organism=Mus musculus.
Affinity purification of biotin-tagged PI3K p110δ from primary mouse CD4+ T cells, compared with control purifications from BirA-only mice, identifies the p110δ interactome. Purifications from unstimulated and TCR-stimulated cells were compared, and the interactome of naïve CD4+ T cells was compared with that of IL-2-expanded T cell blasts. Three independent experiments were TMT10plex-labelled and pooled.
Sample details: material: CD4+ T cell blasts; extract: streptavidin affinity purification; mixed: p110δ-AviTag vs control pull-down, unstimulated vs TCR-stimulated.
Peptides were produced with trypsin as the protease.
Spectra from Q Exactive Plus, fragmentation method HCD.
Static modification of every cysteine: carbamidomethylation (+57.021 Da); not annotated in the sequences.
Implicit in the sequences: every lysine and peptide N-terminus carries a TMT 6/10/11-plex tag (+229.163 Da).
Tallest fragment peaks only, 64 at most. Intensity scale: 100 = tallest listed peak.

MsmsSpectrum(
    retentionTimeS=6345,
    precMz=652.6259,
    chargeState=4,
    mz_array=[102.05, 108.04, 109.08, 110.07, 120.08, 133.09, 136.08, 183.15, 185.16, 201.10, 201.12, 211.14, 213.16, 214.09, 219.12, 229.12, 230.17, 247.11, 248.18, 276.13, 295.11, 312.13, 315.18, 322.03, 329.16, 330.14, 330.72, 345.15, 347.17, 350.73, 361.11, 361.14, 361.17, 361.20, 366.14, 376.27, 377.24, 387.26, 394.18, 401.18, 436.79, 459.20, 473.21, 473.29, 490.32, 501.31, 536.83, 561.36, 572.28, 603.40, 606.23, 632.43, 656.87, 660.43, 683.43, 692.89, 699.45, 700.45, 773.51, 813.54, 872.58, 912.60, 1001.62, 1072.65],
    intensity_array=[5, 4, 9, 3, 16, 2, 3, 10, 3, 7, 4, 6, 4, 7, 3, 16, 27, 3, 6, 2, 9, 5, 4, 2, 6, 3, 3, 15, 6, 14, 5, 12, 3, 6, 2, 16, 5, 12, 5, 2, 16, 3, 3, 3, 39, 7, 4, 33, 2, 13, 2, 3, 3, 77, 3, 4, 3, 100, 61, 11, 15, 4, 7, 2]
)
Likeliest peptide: FLAVIVEASGGGAFM[+15.9949]VLPLNK - confident
Elemental formula: C116[13C]8H201N25[15N]2O31S
Mass error: -6.4 ppm
Explained intensity: 75%
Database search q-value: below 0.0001
Peak identities:
102.05 → imm. E
120.08 → imm. F
183.15 → internal LP-CO
185.16 → internal VI-CO
201.12 → internal VE-CO
211.14 → internal LP
213.16 → internal VI
219.12 → internal M[+15.9949]V-CO
229.12 → internal VE
230.17 → cleaved tag
247.11 → internal M[+15.9949]V
276.13 → internal GAF
295.11 → internal FM[+15.9949]
350.73 → y4++
366.14 → internal AFM[+15.9949]
376.27 → y1
377.24 → b1
394.18 → internal FM[+15.9949]V
473.29 → y2-NH3
490.32 → b2
561.36 → b3
603.40 → y3
632.43 → a4
660.43 → b4
683.43 → y4-NH3
700.45 → y4
773.51 → b5
813.54 → y5
872.58 → b6
912.60 → y6
1001.62 → b7
1072.65 → b8